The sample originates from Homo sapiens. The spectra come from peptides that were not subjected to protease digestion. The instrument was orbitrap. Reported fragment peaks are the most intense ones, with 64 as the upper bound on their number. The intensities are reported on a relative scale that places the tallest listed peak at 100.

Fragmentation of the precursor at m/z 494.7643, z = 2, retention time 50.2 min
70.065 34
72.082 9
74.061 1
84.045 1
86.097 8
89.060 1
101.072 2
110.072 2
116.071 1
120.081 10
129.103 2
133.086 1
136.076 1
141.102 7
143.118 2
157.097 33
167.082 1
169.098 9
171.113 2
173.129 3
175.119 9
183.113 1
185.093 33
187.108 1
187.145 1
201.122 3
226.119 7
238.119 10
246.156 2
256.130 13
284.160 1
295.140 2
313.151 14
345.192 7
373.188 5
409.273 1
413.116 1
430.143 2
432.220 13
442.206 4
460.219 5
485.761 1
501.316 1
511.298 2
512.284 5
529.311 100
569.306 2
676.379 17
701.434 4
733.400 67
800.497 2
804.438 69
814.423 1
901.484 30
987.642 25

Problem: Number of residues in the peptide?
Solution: Number of residues: 10.

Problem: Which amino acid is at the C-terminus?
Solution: Arginine (R)

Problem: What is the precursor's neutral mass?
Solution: Neutral mass = 2 × (m/z − 1.00728) = 987.514 Da.

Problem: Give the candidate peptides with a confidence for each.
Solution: SPAGFPSVAR (very high, 99%)

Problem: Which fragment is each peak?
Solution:
y(1)+: 175.119
y(2)+: 246.156
y(5)+: 529.311
y(6)+: 676.379
y(7)+: 733.400
y(8)+: 804.438
y(9)+: 901.484
b(2)+: 185.093
b(3)+: 256.130
b(4)+: 313.151
b(5)+: 460.219
y(5)-H2O+: 511.298
y(5)-NH3+: 512.284
b(2)-H2O+: 167.082
b(3)-H2O+: 238.119
b(4)-H2O+: 295.140
b(5)-H2O+: 442.206
a(2)+: 157.097
parent-H2O++: 485.761
PA-CO internal: 141.102
VA-CO internal: 143.118
PA internal: 169.098
VA internal: 171.113
SV internal: 187.108
PAG internal: 226.119
PSV internal: 284.160
PAGF internal: 373.188
immonium P: 70.065
immonium V: 72.082
immonium F: 120.081

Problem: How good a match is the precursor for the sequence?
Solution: The calculated m/z is 494.7642, so the error is +0.3 ppm.